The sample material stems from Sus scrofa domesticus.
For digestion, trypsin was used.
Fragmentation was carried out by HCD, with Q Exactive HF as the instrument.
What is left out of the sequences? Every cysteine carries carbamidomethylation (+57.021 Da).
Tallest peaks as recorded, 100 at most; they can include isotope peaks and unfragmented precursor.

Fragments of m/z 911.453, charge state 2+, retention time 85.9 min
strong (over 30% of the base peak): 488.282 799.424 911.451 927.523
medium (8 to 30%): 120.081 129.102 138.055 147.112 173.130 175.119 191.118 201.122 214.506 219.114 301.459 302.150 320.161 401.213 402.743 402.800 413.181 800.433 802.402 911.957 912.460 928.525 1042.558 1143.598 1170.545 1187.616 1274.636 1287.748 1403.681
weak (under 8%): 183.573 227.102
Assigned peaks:
- y1, 175.12
- y4, 488.28
- y7, 799.42
- y8, 927.52
- y9, 1042.56
- y10, 1143.60
- y11, 1274.64
- y12, 1403.68
- y14^2+, 802.40
- b2, 219.11
- b3, 320.16
- b3-H2O, 302.15
- b4-H2O, 401.21
- a2, 191.12
- prec^2+, 911.45
- int. TV-CO, 173.13
- int. TV, 201.12
- imm F, 120.08
- y7 isotope, 800.43
- prec^2+ isotope, 911.96
- prec^2+ 2nd isotope, 912.46
- y8 isotope, 928.53
Shortlist:
1. FATVEMTDKPVDEALR [99%]
Modifications: none; Theoretical neutral mass: 1820.8978 Da; Share of listed intensity explained: 78%; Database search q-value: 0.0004; Precursor neutral mass: 1820.891 Da; Order not fixed by the main ion series: F1-A2, P10-D12, E13-L15